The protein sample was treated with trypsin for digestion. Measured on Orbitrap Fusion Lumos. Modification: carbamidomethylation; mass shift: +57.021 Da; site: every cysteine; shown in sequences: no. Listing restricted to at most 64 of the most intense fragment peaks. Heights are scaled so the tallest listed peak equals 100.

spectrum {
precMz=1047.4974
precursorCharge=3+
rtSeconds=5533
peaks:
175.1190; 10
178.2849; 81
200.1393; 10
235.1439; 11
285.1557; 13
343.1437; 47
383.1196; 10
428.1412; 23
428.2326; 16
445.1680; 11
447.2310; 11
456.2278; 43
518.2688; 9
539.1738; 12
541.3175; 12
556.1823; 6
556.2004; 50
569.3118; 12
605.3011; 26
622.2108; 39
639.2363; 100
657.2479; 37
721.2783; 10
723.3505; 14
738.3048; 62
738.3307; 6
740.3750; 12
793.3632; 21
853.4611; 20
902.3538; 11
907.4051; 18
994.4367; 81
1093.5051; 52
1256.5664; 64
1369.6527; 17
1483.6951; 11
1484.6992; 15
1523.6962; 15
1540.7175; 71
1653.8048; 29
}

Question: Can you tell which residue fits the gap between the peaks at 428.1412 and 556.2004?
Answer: Subtraction gives 128.0592, which matches the residue mass of glutamine (Q) (128.0586).

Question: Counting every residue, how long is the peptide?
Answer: Residue count: 29.

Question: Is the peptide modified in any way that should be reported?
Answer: Yes. Modification list: cyclisation to pyroglutamate on the N-terminus.

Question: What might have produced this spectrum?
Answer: [Gln->pyro-Glu]-QSDNQTVYIPMNIIGNLYVSNGMSAGNTR (0.99)

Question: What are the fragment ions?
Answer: 175.1190: y1; 285.1557: int IGN; 343.1437: int PMN; 428.1412: b4; 445.1680: int SDNQ; 447.2310: y4; 456.2278: int IPMN; 518.2688: y5; 539.1738: b5-NH3; 556.2004: b5; 569.3118: int PMNII; 605.3011: y6; 639.2363: b6-H2O; 657.2479: b6; 738.3048: b7-H2O; 793.3632: y8; 902.3538: b8-NH3; 907.4051: y9; 994.4367: y10; 1093.5051: y11; 1256.5664: y12; 1369.6527: y13; 1483.6951: y14; 1484.6992: y14 13C; 1523.6962: y15-NH3; 1540.7175: y15; 1653.8048: y16

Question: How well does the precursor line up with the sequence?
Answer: A theoretical m/z of 1047.4974 puts the error at 0.0 ppm.

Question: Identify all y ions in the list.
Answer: y1, y4, y5, y6, y8, y9, y10, y11, y12, y13, y14, y15 and y16.

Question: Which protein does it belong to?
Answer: Ribosomal protein S12 methylthiotransferase accessory factor YcaO (ycaO, P75838), residues 161 to 189.

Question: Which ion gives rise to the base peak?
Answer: At m/z 639.2363: b6-H2O, corresponding to the first 6 residues (QSDNQT), charge 1+ after loss of water.